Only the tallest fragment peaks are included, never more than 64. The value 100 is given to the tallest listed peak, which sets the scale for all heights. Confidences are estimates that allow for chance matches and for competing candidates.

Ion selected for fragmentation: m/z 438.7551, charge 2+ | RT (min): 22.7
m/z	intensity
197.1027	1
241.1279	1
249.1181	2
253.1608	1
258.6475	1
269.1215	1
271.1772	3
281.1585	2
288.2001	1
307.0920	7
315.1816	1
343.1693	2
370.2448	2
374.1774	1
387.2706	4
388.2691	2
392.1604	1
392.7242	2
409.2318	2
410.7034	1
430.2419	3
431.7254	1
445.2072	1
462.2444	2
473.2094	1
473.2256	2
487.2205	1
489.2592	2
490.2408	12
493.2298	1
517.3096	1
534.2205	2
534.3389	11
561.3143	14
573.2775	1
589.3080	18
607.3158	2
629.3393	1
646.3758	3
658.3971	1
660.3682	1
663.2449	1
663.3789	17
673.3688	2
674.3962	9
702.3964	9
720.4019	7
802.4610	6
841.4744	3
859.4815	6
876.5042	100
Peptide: GREFVLR, probability 99%
Elemental formula: C39H65N13O10
Error: -2.4 ppm
Cleavages seen: 5 of 6
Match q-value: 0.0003
From protein: Calcineurin-like phosphoesterase (SAMN05444388_102505, A0A1M5JGP1)
Organism: Flavobacterium johnsoniae
Neutral mass: 875.496 Da
Order not fixed by the main ion series: G1-R2
Fragment matches:
197.1027	1	b(2)-NH3
241.1279	1	unknown
249.1181	2	unknown
253.1608	1	unknown
258.6475	1	unknown
269.1215	1	unknown
271.1772	3	y(2)-NH3
281.1585	2	unknown
288.2001	1	y(2)
307.0920	7	unknown
315.1816	1	a(3)
343.1693	2	b(3)
370.2448	2	y(3)-NH3
374.1774	1	unknown
387.2706	4	y(3)
388.2691	2	unknown
392.1604	1	unknown
392.7242	2	unknown
409.2318	2	unknown
410.7034	1	unknown
430.2419	3	parent-NH3²⁺
431.7254	1	unknown
445.2072	1	unknown
462.2444	2	a(4)
473.2094	1	b(4)-NH3
473.2256	2	unknown
487.2205	1	unknown
489.2592	2	unknown
490.2408	12	b(4)
493.2298	1	unknown
517.3096	1	y(4)-NH3
534.2205	2	unknown
534.3389	11	y(4)
561.3143	14	a(5)
573.2775	1	unknown
589.3080	18	b(5)
607.3158	2	unknown
629.3393	1	unknown
646.3758	3	unknown
658.3971	1	unknown
660.3682	1	unknown
663.2449	1	unknown
663.3789	17	y(5)
673.3688	2	unknown
674.3962	9	a(6)
702.3964	9	b(6)
720.4019	7	unknown
802.4610	6	y(6)-NH3
841.4744	3	unknown
859.4815	6	unknown
876.5042	100	parent

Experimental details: This sample is of Flavobacterium johnsoniae origin. Conditions of this sample: medium: CYE medium. Digestion was done with trypsin. Instrument | timsTOF Pro.